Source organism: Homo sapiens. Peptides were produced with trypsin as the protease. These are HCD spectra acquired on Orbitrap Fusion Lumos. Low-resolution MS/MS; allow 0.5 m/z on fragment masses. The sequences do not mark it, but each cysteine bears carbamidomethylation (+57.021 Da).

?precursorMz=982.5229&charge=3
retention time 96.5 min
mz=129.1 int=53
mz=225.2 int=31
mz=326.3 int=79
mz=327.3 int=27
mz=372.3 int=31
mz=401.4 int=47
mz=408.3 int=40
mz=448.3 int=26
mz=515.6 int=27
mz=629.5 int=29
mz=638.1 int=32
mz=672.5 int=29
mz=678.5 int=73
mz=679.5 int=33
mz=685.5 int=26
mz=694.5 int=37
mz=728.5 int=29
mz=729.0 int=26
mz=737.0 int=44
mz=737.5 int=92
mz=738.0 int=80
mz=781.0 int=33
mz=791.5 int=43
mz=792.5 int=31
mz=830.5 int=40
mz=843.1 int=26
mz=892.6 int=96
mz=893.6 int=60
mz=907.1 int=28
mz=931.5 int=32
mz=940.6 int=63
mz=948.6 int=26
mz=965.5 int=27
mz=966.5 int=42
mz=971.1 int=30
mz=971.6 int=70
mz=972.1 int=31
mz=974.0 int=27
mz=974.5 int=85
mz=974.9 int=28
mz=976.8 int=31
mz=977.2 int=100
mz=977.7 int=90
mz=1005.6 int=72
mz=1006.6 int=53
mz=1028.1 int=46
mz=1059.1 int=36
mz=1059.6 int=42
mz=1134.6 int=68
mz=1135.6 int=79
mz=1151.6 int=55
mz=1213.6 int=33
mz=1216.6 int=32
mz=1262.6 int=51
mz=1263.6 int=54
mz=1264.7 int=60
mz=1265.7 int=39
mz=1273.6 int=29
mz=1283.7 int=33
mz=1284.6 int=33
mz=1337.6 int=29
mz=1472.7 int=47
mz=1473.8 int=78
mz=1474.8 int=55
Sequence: KIEQDTDTKITISPLQELTLYNPER
Probability: 0.99
Other contenders: -
Modified residues: none
Chemical formula: C129H213N33O45
Calculated mass: 2944.5393 Da
Intensity explained: 42%
Bond coverage: 13 of 24
Protein match: Insulin-like growth factor 2 mRNA-binding protein 3 (IGF2BP3, O00425)
Position in protein: 301-325
Organism: Homo sapiens
What each peak is: b2-NH3 (225.2), y3 (401.4), y17+++ (672.5), y5 (678.5), y5 isotope (679.5), b13-H2O++ or y12-NH3++ (728.5), y12++ (737.0), b13++ (737.5), y6 (791.5), b7 (830.5), y7 (892.6), y7 isotope (893.6), b8 (931.5), b17++ (971.1), precursor-H2O+++ (976.8), y8 (1005.6), y8 isotope (1006.6), b9 (1059.6), y9 (1134.6), b21++ (1216.6), y10 (1262.6), b11 (1273.6), y12 (1472.7), b13 (1473.8), b13 isotope (1474.8)